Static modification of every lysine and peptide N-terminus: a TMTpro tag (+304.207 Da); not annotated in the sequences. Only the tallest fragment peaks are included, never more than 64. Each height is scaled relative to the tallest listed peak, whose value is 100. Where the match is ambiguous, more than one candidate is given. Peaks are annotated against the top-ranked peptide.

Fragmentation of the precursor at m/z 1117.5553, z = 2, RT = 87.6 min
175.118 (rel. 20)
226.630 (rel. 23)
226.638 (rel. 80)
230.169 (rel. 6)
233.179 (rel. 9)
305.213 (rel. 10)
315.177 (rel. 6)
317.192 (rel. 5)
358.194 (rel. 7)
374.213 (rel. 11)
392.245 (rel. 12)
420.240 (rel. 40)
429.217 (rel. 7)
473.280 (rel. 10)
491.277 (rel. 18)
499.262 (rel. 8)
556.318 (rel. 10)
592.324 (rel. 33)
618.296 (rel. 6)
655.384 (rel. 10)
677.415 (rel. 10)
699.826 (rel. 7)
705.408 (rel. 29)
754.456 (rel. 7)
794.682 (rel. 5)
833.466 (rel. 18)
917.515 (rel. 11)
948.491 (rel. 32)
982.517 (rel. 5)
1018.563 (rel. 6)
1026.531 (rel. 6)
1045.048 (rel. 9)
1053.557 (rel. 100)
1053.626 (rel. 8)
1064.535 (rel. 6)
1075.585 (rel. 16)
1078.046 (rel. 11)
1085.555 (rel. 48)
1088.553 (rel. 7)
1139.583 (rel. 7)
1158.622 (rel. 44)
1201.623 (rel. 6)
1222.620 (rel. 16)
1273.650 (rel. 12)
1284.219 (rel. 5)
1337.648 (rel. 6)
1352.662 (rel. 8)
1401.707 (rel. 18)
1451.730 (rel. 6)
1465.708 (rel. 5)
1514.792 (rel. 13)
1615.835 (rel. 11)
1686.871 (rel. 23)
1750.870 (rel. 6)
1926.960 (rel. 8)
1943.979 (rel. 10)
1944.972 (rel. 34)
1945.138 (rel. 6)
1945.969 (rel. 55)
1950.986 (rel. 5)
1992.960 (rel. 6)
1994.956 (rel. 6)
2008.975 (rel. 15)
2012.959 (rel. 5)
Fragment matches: [(175.118, "y(1) +R"), (317.192, "y(3) +AA"), (374.213, "y(4) +G"), (473.280, "y(5) +V"), (1139.583, "y(11)"), (420.240, "b(1) +D"), (491.277, "b(2) +A"), (592.324, "b(3) +T"), (705.408, "b(4) +L"), (833.466, "b(5) +Q"), (948.491, "b(6) +D"), (556.318, "y(6)-CH4SO"), (655.384, "y(7)-CH4SO"), (754.456, "y(8)-CH4SO"), (917.515, "y(9)-CH4SO"), (1018.563, "y(10)-CH4SO"), (1075.585, "y(11)-CH4SO"), (1222.620, "y(12)-CH4SO"), (1337.648, "y(13)-CH4SO"), (1465.708, "y(14)-CH4SO"), (1750.870, "y(17)-CH4SO"), (1088.553, "b(8)-CH4SO"), (1352.662, "b(10)-CH4SO"), (1451.730, "b(11)-CH4SO"), (392.245, "a(1)"), (677.415, "a(4)"), (1085.555, "precursor-CH4SO 2+"), (305.213, "tag ion")]
Candidate: DATLQDM[Oxidation]GTYVVM[Oxidation]VGAAR (confident)
Molecular formula: C88[13C]7H157N23[15N]2O32S2
Precursor error: -3.7 ppm
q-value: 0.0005
Source protein: Titin (Ttn, A2ASS6)
Residues: 14401-14418

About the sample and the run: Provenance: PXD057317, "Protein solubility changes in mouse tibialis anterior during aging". The analysed material came from Mus musculus. Conditions of this sample: material: tibialis anterior muscle; fraction: 54. Proteolytic enzyme: trypsin. Instrument used: Orbitrap Exploris 480. Fragmentation used: HCD.